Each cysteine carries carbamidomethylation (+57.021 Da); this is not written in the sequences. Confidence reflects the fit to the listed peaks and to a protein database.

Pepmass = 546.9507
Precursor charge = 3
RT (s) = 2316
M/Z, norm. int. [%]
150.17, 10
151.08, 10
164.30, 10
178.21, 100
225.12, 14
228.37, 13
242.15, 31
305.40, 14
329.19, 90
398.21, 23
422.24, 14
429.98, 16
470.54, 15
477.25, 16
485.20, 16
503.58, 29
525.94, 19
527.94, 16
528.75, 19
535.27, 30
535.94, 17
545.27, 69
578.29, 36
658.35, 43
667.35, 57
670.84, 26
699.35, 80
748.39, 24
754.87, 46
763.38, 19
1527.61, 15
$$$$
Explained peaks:
225.12 → b2-NH3
242.15 → b2
329.19 → y3
398.21 → y7^2
528.75 → y9^2
545.27 → y5
578.29 → y10^2
658.35 → y6
667.35 → y11-CH4SO^2
699.35 → y11^2
754.87 → y12-NH3^2
763.38 → y12^2
Match: LQK[+114.0429]VM[+15.9949]NHITDGPR (confident, 99%)
PTMs: a diglycine remnant of ubiquitin on K3 and oxidation on M5
Monoisotopic mass: 1637.8308 Da
Bonds covered: 8 of 12
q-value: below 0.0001
Observed mass: 1637.830 Da
Order not shown by the fragments: M5-N6, T9-D10, G11-R13

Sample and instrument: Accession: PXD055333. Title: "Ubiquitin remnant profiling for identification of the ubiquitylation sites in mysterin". Sample: Homo sapiens. The sample: strain: HEK293T; material: cells; genotype: mysterin RING finger mutant (H4014N) overexpression; extract: K-ε-GG ubiquitin remnant peptide enrichment. For digestion, trypsin was used. Peptides were fragmented with HCD and the spectra were recorded on Orbitrap Fusion Lumos.